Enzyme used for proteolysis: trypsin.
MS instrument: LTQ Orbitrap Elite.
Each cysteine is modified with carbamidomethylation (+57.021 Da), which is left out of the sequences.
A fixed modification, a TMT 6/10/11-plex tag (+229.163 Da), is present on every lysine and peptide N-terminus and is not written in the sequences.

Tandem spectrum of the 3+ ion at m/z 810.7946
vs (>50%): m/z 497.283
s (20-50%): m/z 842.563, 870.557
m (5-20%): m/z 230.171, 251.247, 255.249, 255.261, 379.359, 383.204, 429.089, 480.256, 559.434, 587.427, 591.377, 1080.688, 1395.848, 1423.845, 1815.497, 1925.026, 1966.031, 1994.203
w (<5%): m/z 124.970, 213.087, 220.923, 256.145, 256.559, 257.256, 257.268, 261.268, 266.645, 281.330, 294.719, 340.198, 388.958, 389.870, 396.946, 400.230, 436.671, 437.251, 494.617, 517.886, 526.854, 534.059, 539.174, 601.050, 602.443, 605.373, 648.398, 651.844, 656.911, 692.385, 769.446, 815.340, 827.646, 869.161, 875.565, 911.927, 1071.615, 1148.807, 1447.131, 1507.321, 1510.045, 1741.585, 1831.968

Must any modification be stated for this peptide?
No, there is none to report.

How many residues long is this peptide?
18 residues in total.

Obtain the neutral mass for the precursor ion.
Neutral mass: 2429.362 Da; formula: (m/z − 1.00728) × 3.

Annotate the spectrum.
{"497.283": "y_4", "842.563": "a_3", "870.557": "b_3", "587.427": "b_1", "1080.688": "b_5", "230.171": "intact tag", "480.256": "y_4-NH3", "1423.845": "b_9", "1395.848": "a_9", "559.434": "a_1", "383.204": "y_3-NH3", "591.377": "b_6^2", "400.230": "y_3", "648.398": "b_8^2", "769.446": "b_10^2", "213.087": "int(PD)"}

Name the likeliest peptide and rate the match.
1. KPWPITGGQNLAPDPPQR, secure

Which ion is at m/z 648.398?
The peak at m/z 648.398 belongs to b_8^2, i.e. the first 8 residues (KPWPITGG), charge 2+.

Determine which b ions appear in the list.
b1, b3, b5, b6, b8, b9 and b10.

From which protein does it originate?
LLGL scribble cell polarity complex component 2 (A0A3Q2DP60), residues 333 to 350.

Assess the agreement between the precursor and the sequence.
The expected m/z is 810.7934, making the error +1.4 ppm.